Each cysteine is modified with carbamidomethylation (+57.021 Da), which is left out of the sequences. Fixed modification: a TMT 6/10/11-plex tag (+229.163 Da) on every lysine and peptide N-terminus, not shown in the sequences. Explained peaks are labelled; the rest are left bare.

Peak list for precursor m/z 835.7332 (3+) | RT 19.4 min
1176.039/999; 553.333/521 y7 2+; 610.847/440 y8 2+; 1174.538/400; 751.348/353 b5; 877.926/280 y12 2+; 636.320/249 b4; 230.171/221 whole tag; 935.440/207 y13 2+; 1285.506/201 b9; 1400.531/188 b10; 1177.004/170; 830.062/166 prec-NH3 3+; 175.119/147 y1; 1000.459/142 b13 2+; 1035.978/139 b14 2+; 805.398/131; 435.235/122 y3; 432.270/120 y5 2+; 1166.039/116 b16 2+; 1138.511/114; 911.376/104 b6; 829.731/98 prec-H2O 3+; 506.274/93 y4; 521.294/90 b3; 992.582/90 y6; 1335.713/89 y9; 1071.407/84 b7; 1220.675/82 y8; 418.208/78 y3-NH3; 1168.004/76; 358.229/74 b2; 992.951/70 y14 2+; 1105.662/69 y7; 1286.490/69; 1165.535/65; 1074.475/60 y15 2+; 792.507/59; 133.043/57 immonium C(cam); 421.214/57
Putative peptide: GAYDDCCVDDIEKAPYR
Estimated probability: 0.99
Modified residues: only the fixed ones
Elemental formula: C101[13C]8H167N25[15N]2O36S2
Mass error: +2.4 ppm
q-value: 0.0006
Protein match: Pherophorin domain-containing protein (CHLRE_03g155300v5, A0A2K3DW03)
Taxon: Chlamydomonas reinhardtii
Observed mass: 2504.178 Da
Cleavage: one end was not made by the enzyme
Order not shown by the fragments: G1-A2, P15-Y16

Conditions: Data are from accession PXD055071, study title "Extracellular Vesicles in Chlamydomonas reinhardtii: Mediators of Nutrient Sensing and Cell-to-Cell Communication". Organism(s): Chlamydomonas reinhardtii. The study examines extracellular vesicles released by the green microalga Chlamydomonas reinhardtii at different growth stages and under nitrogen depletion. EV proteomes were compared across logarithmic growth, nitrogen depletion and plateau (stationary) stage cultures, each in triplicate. Sample details: material: extracellular vesicles from culture medium. Proteolysis: trypsin. How were the spectra acquired? On Orbitrap Fusion, using HCD.